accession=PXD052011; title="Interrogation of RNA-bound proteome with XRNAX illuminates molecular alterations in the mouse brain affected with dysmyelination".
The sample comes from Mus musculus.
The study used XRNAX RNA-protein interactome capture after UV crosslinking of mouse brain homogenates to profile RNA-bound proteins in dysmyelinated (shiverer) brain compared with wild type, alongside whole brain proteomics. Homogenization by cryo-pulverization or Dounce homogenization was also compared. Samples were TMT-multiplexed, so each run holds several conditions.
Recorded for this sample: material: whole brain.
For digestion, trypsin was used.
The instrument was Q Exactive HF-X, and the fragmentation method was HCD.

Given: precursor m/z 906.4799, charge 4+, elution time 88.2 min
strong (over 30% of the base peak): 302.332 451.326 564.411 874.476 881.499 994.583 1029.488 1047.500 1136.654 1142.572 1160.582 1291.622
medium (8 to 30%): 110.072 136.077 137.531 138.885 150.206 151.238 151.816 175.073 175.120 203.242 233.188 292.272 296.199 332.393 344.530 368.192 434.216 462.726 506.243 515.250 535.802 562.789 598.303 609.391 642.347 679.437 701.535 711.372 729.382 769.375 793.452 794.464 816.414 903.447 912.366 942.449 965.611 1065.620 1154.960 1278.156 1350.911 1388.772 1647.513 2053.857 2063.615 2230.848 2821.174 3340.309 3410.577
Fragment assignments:
mz,ion
451.326,y1
564.411,y2
679.437,y3
794.464,y4
881.499,y5
994.583,y6
1065.620,y7
1136.654,y8
642.347,b3
729.382,b4
816.414,b5
903.447,b6
1047.500,b8
1160.582,b9
1291.622,b10
711.372,b4-H2O
942.449,b7-H2O
1029.488,b8-H2O
1142.572,b9-H2O
175.073,internal SS
136.077,immonium Y
Peptide call: (+304.21)-SYSSSSGSLMPSLENLDLSQVAAISN(+0.98)DLK(+304.21) (0.99)
PTMs: a TMTpro tag on the N-terminus, deamidation on N26 and a TMTpro tag on K29; Precursor error: +8.9 ppm; Matched intensity: 51%; Cleavages seen: 15 of 28; Protein match: Neurofilament light polypeptide (Nefl, P08551); Protein positions: 56-84; Species: Mus musculus; Measured neutral mass: 3621.890 Da; Stretches of unproven order: S1-S3, G7-S8, P11-V21